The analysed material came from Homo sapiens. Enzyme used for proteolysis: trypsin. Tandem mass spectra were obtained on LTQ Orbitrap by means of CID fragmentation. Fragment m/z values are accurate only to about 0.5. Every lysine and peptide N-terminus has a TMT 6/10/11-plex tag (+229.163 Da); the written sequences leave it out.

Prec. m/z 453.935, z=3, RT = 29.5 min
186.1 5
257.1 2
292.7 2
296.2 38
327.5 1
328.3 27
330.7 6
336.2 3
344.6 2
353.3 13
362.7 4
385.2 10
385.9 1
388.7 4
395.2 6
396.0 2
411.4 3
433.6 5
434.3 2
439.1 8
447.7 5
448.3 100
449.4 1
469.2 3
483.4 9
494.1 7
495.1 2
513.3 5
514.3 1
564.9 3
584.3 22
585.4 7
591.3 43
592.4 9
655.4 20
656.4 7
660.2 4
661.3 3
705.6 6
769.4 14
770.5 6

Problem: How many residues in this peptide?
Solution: Its length is 11 residues.

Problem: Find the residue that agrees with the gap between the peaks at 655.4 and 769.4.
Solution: The match is asparagine (N): gap 114.0, residue mass 114.0.

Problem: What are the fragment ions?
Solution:
395.2: y3+ +YGR
494.1: y4+ +V
591.3: y5+ +P
296.2: y5++
353.3: y6++ +N
388.7: y7++ +A
513.3: b3+ +VLA
584.3: b4+ +A
655.4: b5+ +A
328.3: b5++
769.4: b6+ +N
385.2: b6++
483.4: b8++ +PV
564.9: b9++ +Y
448.3: p-H2O+++
495.1: y4+ 13C
514.3: b3+ 13C
585.4: b4+ 13C
592.4: y5+ 13C
656.4: b5+ 13C
770.5: b6+ 13C

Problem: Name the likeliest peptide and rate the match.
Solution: VLAAANPVYGR, probability 0.99